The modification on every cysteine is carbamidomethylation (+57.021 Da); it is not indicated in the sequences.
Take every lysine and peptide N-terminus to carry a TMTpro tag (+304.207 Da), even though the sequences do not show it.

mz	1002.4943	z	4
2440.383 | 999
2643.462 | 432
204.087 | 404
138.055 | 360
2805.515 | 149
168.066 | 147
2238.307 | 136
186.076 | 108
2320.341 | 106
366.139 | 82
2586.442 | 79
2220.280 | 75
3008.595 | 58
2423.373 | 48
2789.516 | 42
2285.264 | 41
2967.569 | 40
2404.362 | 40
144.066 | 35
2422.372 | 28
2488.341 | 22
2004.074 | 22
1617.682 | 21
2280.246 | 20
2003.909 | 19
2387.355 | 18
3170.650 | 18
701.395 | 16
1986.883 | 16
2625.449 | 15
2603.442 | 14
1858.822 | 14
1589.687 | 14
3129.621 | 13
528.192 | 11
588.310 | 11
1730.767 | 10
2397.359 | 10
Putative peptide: none found

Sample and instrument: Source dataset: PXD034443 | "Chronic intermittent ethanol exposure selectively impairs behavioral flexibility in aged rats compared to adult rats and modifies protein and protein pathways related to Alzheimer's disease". The sample was prepared from Rattus norvegicus. Proteins were proteolysed with trypsin. Note that the instrument was Q Exactive HF.